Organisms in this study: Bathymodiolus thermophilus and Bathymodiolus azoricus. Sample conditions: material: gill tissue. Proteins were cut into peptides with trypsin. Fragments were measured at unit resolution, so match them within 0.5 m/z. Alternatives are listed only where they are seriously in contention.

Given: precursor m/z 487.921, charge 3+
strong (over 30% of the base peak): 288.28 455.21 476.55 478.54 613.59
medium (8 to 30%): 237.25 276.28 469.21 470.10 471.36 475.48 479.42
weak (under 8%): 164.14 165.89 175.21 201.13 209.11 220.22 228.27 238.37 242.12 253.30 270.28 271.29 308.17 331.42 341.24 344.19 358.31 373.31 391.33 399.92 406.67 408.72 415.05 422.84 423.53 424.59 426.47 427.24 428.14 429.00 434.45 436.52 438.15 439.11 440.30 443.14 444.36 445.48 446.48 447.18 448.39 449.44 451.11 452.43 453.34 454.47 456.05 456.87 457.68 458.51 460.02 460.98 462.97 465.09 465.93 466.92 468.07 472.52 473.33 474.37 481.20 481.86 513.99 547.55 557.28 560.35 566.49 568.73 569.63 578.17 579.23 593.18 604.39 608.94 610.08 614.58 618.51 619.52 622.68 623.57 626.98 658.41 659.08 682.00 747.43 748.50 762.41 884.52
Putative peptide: VHAQAAHEASEIAK (prob. 99%)
PTMs: none
Formula: C62H100N20O21
Matched intensity: 38%
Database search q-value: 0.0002
Measured neutral mass: 1460.741 Da
Residues the ladder does not order: Q4-A5, A6-H7, A9-E11, I12-K14
Labelled peaks:
  331.42 y3
  618.51 y6
  747.43 y7
  478.54 y9++
  613.59 y12++
  455.21 y13+++
  237.25 b2
  308.17 b3
  469.21 y9-H2O++
  276.28 b8-H2O+++
  619.52 y6 13C
  748.50 y7 13C